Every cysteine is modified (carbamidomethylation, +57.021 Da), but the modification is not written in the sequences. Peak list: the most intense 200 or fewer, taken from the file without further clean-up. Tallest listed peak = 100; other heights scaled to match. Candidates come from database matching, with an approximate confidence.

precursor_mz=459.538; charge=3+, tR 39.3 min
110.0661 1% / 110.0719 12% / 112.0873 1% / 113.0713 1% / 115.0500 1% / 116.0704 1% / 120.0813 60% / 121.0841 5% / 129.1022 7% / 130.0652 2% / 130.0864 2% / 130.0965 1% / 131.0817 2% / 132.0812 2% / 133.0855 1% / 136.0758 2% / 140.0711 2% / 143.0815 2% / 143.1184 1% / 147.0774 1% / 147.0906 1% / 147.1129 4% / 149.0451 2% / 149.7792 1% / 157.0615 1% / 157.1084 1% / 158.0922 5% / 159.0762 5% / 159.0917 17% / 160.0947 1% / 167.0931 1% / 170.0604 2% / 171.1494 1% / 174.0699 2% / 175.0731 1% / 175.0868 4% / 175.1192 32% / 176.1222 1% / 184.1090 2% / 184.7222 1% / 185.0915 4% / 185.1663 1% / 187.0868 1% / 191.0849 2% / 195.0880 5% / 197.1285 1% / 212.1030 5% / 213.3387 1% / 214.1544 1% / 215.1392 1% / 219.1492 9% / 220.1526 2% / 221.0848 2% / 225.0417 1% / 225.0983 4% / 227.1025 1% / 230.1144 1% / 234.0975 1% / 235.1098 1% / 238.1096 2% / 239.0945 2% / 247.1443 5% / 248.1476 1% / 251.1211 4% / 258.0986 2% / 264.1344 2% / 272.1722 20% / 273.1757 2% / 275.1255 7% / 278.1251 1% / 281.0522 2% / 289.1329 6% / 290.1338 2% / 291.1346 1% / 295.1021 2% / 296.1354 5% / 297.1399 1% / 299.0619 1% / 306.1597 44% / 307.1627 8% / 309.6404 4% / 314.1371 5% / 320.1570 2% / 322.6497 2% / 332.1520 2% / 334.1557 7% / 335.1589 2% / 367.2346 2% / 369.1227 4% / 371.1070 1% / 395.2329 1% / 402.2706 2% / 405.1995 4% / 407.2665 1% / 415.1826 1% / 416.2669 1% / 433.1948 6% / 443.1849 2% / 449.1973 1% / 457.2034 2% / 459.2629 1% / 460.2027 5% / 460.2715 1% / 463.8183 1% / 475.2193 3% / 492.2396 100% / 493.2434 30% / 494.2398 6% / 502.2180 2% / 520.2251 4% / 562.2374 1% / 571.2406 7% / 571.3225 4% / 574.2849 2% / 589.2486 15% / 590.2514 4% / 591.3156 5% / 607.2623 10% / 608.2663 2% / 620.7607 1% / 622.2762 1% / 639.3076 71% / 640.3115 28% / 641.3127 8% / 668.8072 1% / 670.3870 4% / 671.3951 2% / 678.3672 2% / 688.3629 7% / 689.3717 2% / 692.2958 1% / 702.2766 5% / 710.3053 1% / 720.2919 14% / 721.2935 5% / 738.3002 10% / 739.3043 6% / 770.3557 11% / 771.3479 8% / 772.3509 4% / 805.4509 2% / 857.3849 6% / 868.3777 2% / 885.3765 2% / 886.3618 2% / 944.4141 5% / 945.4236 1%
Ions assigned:
175.1192  y(1)
306.1597  y(2)
492.2396  y(3)
639.3076  y(4)
320.1570  y(4) 2+
770.3557  y(5)
857.3849  y(6)
944.4141  y(7)
159.0762  b(2)
296.1354  b(3)
433.1948  b(4)
520.2251  b(5)
607.2623  b(6)
738.3002  b(7)
885.3765  b(8)
443.1849  b(8) 2+
157.1084  y(1)-H2O
158.0922  y(1)-NH3
289.1329  y(2)-NH3
238.1096  y(3)-NH3 2+
622.2762  y(4)-NH3
278.1251  b(3)-H2O
415.1826  b(4)-H2O
502.2180  b(5)-H2O
589.2486  b(6)-H2O
720.2919  b(7)-H2O
131.0817  a(2)
405.1995  a(4)
710.3053  a(7)
147.0774  internal SS-CO
157.0615  internal SS-H2O
167.0931  internal GH-CO
175.0731  internal SS
195.0880  internal GH
225.0983  internal HS
275.1255  internal HH
334.1557  internal FW
110.0719  immonium H
112.0873  immonium R-NH3
120.0813  immonium F
159.0917  immonium W
121.0841  immonium F 13C
160.0947  immonium W 13C
176.1222  y(1) 13C
290.1338  y(2)-NH3 13C
297.1399  b(3) 13C
307.1627  y(2) 13C
335.1589  internal FW 13C
493.2434  y(3) 13C
590.2514  b(6)-H2O 13C
608.2663  b(6) 13C
640.3115  y(4) 13C
641.3127  y(4) 13C2
721.2935  b(7)-H2O 13C
739.3043  b(7) 13C
945.4236  y(7) 13C
Suggested sequence: TGHHSSMFWMR [almost certain]
PTMs: none
Formula: C60H85N19O15S2
Explained intensity: 72%
From protein: Protein arginine N-methyltransferase 5 (PRMT5, O14744)
Location: 144-154
Protein's organism: Homo sapiens
Observed mass: 1375.592 Da

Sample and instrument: The material is from Homo sapiens. Fragmentation used: HCD.